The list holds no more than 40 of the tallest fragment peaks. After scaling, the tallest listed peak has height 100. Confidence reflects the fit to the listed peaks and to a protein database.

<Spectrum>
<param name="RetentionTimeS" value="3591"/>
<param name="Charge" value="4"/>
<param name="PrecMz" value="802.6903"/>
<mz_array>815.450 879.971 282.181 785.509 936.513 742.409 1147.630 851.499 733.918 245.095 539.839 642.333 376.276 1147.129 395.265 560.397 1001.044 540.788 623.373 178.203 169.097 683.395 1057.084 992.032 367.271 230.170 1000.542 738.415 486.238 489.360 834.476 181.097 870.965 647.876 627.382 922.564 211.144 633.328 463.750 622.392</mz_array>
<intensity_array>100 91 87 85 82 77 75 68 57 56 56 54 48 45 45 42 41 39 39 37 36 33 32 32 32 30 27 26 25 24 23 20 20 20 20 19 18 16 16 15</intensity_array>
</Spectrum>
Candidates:
  IPALLNTQPM(+15.99)LQLEYTATDRHPQALK(+229.16) | probable, 95%
Mods: oxidation on M10 and a TMT 6/10/11-plex tag on K26; Elemental formula: C140[13C]4H236N37[15N]O42S; Intensity explained: 73%; Bonds covered: 19 of 25; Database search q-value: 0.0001; From protein: Fatty acid synthase (Fasn, P19096); Protein's organism: Mus musculus; Measured neutral mass: 3206.732 Da
Explained peaks: 376.276: y1+, 489.360: y2+, 560.397: y3+, 785.509: y5+, 922.564: y6+, 539.839: y7++, 647.876: y9++, 683.395: y10++, 733.918: y11++, 815.450: y12++, 879.971: y13++, 936.513: y14++, 1000.542: y15++, 1057.084: y16++, 211.144: b2+, 282.181: b3+, 395.265: b4+, 622.392: b6+, 851.499: b8+, 870.965: y13-H2O++, 992.032: y15-NH3++, 834.476: b8-NH3+, 367.271: a4+, 169.097: internal PA, 245.095: internal PM(+15.99), 486.238: internal QPM(+15.99)L, 230.170: cleaved tag, 1001.044: y15++ isotope

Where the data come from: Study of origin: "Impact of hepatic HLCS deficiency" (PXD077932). Source species: Mus musculus. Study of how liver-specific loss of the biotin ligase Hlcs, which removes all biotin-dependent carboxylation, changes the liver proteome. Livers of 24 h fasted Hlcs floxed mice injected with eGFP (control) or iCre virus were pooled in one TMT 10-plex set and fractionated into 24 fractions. Experimental condition: run type: fraction series; material: liver; genotype: Hlcs floxed; time: 24 h fasted; tmt mix: eGFP-injected control and iCre-injected Hlcs liver knockout; fraction: 5. Protease for the digest: trypsin. Peptides were fragmented with HCD and the spectra were recorded on Orbitrap Fusion Lumos.